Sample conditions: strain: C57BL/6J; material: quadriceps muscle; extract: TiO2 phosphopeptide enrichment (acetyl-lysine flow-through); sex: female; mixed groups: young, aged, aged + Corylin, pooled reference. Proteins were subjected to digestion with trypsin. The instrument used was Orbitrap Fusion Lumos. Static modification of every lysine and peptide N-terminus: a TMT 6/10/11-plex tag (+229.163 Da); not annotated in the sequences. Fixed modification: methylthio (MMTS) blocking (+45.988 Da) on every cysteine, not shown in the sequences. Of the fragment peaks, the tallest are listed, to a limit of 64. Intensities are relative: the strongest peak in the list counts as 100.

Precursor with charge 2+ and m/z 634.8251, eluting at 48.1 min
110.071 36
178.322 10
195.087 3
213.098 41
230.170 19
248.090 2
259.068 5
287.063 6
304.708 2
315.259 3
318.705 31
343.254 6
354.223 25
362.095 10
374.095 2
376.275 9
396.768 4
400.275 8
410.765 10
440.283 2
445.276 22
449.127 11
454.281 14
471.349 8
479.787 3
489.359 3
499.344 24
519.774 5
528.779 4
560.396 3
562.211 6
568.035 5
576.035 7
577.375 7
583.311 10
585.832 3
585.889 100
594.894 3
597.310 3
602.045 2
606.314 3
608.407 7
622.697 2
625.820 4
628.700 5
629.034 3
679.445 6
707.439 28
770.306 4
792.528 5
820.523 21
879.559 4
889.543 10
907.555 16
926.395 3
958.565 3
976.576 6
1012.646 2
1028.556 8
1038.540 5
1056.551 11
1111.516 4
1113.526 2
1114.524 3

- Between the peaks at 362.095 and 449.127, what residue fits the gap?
  Spacing 87.032 -> serine (S), residue mass 87.032.

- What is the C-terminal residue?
  Glycine (G)

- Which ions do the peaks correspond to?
  213.098 = y2, 110.071 = imm. H, 707.439 = b5, 354.223 = b5²⁺, 499.344 = b3, 445.276 = b7-H2O²⁺, 820.523 = b6, 230.170 = intact tag, 907.555 = b7, 454.281 = b7²⁺, 1056.551 = b8, 449.127 = y4, 362.095 = y3, 410.765 = b6²⁺, 889.543 = b7-H2O, 471.349 = a3, 1028.556 = a8, 400.275 = b2, 562.211 = y5, 343.254 = b1, 287.063 = internal CH, 679.445 = a5, 519.774 = b8-H2O²⁺, 1038.540 = b8-H2O, 259.068 = internal CH-CO, 792.528 = a6, 770.306 = y7, 625.820 = precursor-H2O²⁺, 879.559 = a7, 528.779 = b8²⁺, 597.310 = b9²⁺, 315.259 = a1, 195.087 = y2-H2O, 926.395 = y9, 374.095 = internal SCH

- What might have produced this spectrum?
  1) LGVHALSCHG (almost certain, 99%)